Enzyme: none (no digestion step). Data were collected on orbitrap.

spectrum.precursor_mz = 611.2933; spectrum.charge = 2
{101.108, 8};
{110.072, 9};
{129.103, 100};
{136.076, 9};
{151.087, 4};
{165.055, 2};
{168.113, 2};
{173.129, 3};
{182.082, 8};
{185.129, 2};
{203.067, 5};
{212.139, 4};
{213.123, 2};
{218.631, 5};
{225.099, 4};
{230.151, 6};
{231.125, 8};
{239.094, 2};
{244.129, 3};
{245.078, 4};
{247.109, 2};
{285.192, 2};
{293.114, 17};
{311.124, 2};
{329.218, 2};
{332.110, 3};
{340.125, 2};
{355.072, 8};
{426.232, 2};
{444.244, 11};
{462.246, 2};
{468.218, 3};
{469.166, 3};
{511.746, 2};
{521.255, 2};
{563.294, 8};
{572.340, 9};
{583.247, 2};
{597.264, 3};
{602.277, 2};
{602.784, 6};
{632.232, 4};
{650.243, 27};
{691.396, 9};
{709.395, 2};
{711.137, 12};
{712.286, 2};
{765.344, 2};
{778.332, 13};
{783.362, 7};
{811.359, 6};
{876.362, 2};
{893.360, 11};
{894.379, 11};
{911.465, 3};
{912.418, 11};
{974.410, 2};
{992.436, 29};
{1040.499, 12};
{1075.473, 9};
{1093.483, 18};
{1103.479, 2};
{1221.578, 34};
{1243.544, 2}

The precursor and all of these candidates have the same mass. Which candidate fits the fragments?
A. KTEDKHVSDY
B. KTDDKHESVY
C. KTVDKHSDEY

C, sequence KTVDKHSDEY. b and y ions matched: 5 for A, 5 for B and 14 for C.

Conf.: confident
Peak assignments: 101.108 a1, 110.072 immonium H, 136.076 immonium Y, 182.082 y1, 203.067 internal-SD, 212.139 b2-H2O, 213.123 b2-NH3, 225.099 internal-HS, 230.151 b2, 244.129 internal-DK, 245.078 internal-DE, 293.114 y2-H2O, 311.124 y2, 329.218 b3, 332.110 internal-SDE, 340.125 internal-HSD, 426.232 b4-H2O, 444.244 b4, 468.218 internal-DKHS, 469.166 internal-HSDE, 511.746 b9-H2O 2+, 572.340 b5, 602.277 p-H2O 2+, 602.784 p-NH3 2+, 632.232 y5-H2O, 650.243 y5, 691.396 b6-H2O, 709.395 b6, 778.332 y6, 893.360 y7, 911.465 b8, 974.410 y8-H2O, 992.436 y8, 1040.499 b9, 1075.473 y9-H2O, 1093.483 y9, 1221.578 p